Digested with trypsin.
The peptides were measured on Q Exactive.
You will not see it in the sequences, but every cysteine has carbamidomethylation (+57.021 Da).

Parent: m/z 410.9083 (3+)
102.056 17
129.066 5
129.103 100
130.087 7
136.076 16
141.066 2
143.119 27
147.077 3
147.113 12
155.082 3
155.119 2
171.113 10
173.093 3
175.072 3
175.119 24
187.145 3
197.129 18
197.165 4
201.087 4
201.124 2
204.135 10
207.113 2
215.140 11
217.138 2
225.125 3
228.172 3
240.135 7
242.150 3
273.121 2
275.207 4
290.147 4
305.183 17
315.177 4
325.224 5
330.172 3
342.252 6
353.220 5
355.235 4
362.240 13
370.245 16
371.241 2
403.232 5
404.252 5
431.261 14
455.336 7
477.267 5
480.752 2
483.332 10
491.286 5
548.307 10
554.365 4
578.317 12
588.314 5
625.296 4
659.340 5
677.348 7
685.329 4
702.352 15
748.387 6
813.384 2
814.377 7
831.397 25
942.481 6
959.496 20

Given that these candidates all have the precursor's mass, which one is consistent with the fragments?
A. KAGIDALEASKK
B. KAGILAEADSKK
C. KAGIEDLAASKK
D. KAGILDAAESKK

Answer: B
Compare the matched b and y ions: 5 for A, 10 for B, 5 for C and 7 for D.

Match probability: 0.99
Annotated peaks:
147.113	y1
275.207	y2
362.240	y3
477.267	y4
548.307	y5
677.348	y6
748.387	y7
370.245	b4
483.332	b5
554.365	b6
129.103	y1-H2O
130.087	y1-NH3
659.340	y6-H2O
330.172	y6-H2O^2+
240.135	b3-NH3
353.220	b4-NH3
342.252	a4
455.336	a5
102.056	E immonium